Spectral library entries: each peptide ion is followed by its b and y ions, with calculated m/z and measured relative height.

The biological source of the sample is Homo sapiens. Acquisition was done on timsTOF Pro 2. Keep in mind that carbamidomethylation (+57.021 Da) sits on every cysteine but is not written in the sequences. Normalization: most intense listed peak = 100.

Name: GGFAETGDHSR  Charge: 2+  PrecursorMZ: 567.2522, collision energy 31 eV
399.21 100 y3
571.26 82 y5
672.31 49 y6
801.35 78 y7
872.39 38 y8

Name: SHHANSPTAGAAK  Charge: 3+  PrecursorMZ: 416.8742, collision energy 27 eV
218.15 46 y2
274.12 48 b5^2+
289.19 41 y3
308.18 53 y7^2+
346.21 48 y4
362.16 85 b3
366.16 42 b7^2+
408.71 36 y9^2+
416.69 46 b8^2+
417.25 34 y5
433.19 42 b4
518.29 100 y6
547.24 39 b5
615.35 42 y7
634.27 29 b6
832.37 18 b8

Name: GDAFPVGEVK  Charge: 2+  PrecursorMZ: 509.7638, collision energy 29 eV
244.09 15 b3
246.18 13 y2
375.22 2 y3
391.16 11 b4
432.25 21 y4
488.21 11 b5
531.31 12 y5
628.37 100 y6
775.43 12 y7
846.47 6 y8

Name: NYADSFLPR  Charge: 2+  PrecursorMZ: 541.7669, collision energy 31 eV
272.17 34 y2
278.11 15 b2
349.15 14 b3
385.26 36 y3
532.32 41 y4
619.36 30 y5
734.38 51 y6
805.42 100 y7
968.48 10 y8

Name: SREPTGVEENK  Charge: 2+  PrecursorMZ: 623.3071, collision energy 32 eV
244.14 57 b2
261.16 61 y2
373.18 88 b3
390.20 48 y3
470.24 16 b4
519.24 66 y4
571.28 61 b5
618.31 15 y5
628.30 83 b6
675.33 95 y6
727.37 57 b7
776.38 41 y7
856.42 100 b8
873.43 13 y8
985.46 41 b9
1099.50 13 b10

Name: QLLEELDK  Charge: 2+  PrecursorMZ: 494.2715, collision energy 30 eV
242.15 23 b2
355.23 16 b3
484.28 14 b4
613.32 4 b5
633.31 100 y5
746.39 66 y6
859.48 6 y7

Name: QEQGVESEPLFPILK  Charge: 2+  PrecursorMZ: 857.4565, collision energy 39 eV
386.17 95 b3
470.33 86 y4
542.26 100 b5
617.40 77 y5
758.33 70 b7
956.58 50 y8

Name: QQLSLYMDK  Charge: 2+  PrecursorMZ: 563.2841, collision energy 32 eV
257.12 48 b2
262.14 65 y2
370.21 37 b3
393.18 100 y3
457.24 15 b4
556.24 95 y4
570.32 36 b5
669.33 48 y5
733.39 15 b6
756.36 96 y6
869.44 88 y7
997.50 7 y8

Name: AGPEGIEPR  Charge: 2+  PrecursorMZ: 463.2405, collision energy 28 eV
272.17 31 y2
355.16 12 b4
401.21 42 y3
412.18 30 b5
514.30 25 y4
525.27 12 b6
571.32 100 y5
654.31 14 b7
700.36 85 y6
797.42 22 y7
854.44 16 y8

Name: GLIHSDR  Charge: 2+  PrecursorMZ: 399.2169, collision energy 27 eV
290.15 20 y2
377.18 100 y3
508.29 22 b5
514.24 70 y4
627.32 41 y5

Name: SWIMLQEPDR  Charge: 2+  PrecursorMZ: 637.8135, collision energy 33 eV
274.12 100 b2
387.20 49 y3
387.20 25 b3
516.24 81 y4
518.24 28 b4
631.33 16 b5
644.30 63 y5
757.38 47 y6
759.39 28 b6
888.42 33 y7
888.43 46 b7
985.48 27 b8
1001.51 42 y8